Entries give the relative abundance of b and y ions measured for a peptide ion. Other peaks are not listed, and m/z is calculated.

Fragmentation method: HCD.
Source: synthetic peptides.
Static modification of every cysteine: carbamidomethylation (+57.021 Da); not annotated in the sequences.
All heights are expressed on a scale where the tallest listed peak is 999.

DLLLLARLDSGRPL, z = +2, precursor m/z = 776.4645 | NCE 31
```
[229.118 160] (b2)
[229.155 270] (y2)
[342.202 250] (b3)
[442.277 30] (y4)
[455.286 120] (b4)
[492.783 20] (y9++)
[529.309 839] (y5)
[549.325 20] (y10++)
[568.370 20] (b5)
[605.867 30] (y11++)
[639.408 20] (b6)
[644.336 60] (y6)
[662.391 999] (b12++)
[710.917 40] (b13++)
[718.951 749] (y13++)
[757.420 80] (y7)
[795.509 40] (b7)
[908.593 40] (b8)
[913.521 10] (y8)
[1023.620 519] (b9)
[1110.652 20] (b10)
[1323.774 10] (b12)
```

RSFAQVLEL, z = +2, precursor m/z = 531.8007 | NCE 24
```
[132.102 230] (y1)
[244.140 60] (b2)
[261.145 230] (y2)
[295.656 70] (b5++)
[345.190 380] (b6++)
[374.229 100] (y3)
[391.209 10] (b3)
[401.732 440] (b7++)
[462.246 40] (b4)
[466.253 200] (b8++)
[473.297 20] (y4)
[590.305 320] (b5)
[689.373 999] (b6)
[802.457 989] (b7)
[931.500 539] (b8)
```

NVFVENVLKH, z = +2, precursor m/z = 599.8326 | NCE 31
```
[156.077 799] (y1)
[214.119 709] (b2)
[284.172 170] (y2)
[361.187 430] (b3)
[370.208 20] (y6++)
[397.256 150] (y3)
[419.743 50] (y7++)
[460.255 70] (b4)
[493.277 579] (y8++)
[496.324 20] (y4)
[542.811 140] (y9++)
[589.298 160] (b5)
[610.367 130] (y5)
[739.410 410] (y6)
[802.409 90] (b7)
[838.478 410] (y7)
[985.547 999] (y8)
```

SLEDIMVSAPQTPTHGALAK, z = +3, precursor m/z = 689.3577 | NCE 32
```
[147.113 60] (y1)
[201.123 509] (b2)
[218.150 70] (y2)
[330.166 130] (b3)
[331.234 30] (y3)
[397.730 20] (y8++)
[402.271 20] (y4)
[445.193 360] (b4)
[448.253 20] (y9++)
[459.293 70] (y5)
[512.283 60] (y10++)
[558.277 80] (b5)
[560.809 999] (y11++)
[596.328 210] (y12++)
[639.844 180] (y13++)
[689.378 150] (y14++)
[697.399 20] (y7)
[754.898 120] (y15++)
[794.452 360] (y8)
[811.440 20] (y16++)
[895.500 180] (y9)
[933.475 20] (y18++)
[1023.558 40] (y10)
[1120.611 460] (y11)
[1191.648 50] (y12)
[1278.680 120] (y13)
[1377.749 30] (y14)
```

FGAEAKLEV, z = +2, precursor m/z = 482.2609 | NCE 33
```
[118.086 220] (y1)
[205.097 999] (b2)
[247.129 30] (y2)
[276.134 190] (b3)
[360.213 40] (y3)
[405.177 70] (b4)
[476.214 90] (b5)
[488.308 270] (y4)
[559.345 330] (y5)
[604.309 30] (b6)
[688.388 170] (y6)
[717.393 130] (b7)
[759.425 150] (y7)
[816.446 370] (y8)
[846.436 80] (b8)
```

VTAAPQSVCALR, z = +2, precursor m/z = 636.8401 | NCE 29
```
[175.119 30] (y1)
[201.123 90] (b2)
[272.160 130] (b3)
[343.198 90] (b4)
[359.240 20] (y3)
[465.745 519] (y8++)
[501.263 70] (y9++)
[519.271 60] (y4)
[618.339 40] (y5)
[705.371 150] (y6)
[833.430 70] (y7)
[930.483 999] (y8)
[1001.520 100] (y9)
[1072.557 180] (y10)
[1173.604 20] (y11)
```

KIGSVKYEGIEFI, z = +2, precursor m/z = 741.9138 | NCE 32
```
[132.102 356] (y1)
[242.186 169] (b2)
[279.170 999] (y2)
[299.208 51] (b3)
[386.240 51] (b4)
[408.213 51] (y3)
[453.258 34] (b8++)
[481.769 85] (b9++)
[485.308 271] (b5)
[538.311 136] (b10++)
[602.832 423] (b11++)
[613.403 152] (b6)
[676.366 220] (b12++)
[776.466 85] (b7)
[870.424 17] (y7)
[905.509 152] (b8)
[962.531 119] (b9)
[998.519 68] (y8)
[1075.615 271] (b10)
[1204.657 356] (b11)
[1241.641 136] (y11)
[1351.726 34] (b12)
[1354.725 34] (y12)
```

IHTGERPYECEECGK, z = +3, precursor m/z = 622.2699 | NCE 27
```
[147.113 20] (y1)
[204.134 30] (y2)
[251.150 310] (b2)
[352.198 30] (b3)
[364.165 40] (y3)
[493.208 20] (y4)
[622.280 799] (b10++)
[664.274 10] (y10++)
[751.322 10] (b12++)
[757.306 160] (y12++)
[782.281 20] (y6)
[807.830 999] (y13++)
[876.359 40] (y14++)
[1171.439 10] (y9)
```

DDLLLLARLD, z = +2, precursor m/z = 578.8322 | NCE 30
```
[134.045 20] (y1)
[231.061 200] (b2)
[247.129 60] (y2)
[344.145 849] (b3)
[403.230 130] (y3)
[457.229 330] (b4)
[474.267 450] (y4)
[570.313 130] (b5)
[587.351 749] (y5)
[683.397 30] (b6)
[700.435 999] (y6)
[813.519 400] (y7)
[910.536 60] (b8)
[926.603 40] (y8)
```